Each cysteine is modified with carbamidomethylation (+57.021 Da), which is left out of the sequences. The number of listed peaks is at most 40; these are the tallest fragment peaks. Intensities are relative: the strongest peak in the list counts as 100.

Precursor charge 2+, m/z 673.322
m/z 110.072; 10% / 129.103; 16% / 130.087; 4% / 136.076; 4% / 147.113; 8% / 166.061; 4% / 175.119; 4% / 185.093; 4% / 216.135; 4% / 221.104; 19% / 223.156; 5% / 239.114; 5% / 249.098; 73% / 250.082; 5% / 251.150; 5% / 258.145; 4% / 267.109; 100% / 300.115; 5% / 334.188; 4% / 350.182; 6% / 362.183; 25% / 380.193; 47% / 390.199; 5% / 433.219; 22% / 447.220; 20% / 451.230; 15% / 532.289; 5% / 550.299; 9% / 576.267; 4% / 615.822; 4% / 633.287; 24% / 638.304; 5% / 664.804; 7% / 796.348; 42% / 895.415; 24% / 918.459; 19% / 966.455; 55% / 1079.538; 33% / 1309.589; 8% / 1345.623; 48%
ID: EHIAVYGEGNEK
Est. probability: 0.99
Molecular formula: C58H88N16O21
Intensity explained: 80%
Source protein: Glutamine synthetase (SMACR_09041, A0A8S8ZJC2)
Protein's organism: Sordaria macrospora
Measured neutral mass: 1344.629 Da
Fragment matches: 110.072 Imm-H | 129.103 y1-H2O | 130.087 y1-NH3 | 136.076 Imm-Y | 147.113 y1 | 223.156 int(HI-CO) | 239.114 a2 | 249.098 b2-H2O | 251.150 int(HI) | 258.145 y2-H2O | 267.109 b2 | 362.183 b3-H2O | 380.193 b3 | 390.199 y3 | 433.219 b4-H2O | 447.220 y4 | 451.230 b4 | 532.289 b5-H2O | 550.299 b5 | 576.267 y5 | 633.287 y6 | 664.804 precursor-NH3++ | 796.348 y7 | 895.415 y8 | 966.455 y9 | 1079.538 y10

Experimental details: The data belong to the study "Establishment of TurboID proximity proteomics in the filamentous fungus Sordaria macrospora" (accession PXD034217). The sample was obtained from Sordaria macrospora. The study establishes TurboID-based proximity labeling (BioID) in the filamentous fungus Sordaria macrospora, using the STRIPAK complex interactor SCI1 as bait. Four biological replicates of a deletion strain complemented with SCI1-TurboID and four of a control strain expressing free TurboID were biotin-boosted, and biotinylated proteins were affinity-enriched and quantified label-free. Experimental condition: material: mycelium; medium: Sordaria Westergaard's medium with 50 nM biotin and 40 mg/L arginine; time: 4 days growth; treatment: biotin boost 10 µM, 30 min; extract: biotin affinity purification (Strep-Tactin). The enzyme used for digestion was trypsin. These spectra were measured on Q Exactive HF. The software merged each recognised isotope cluster into one peak at charge 1.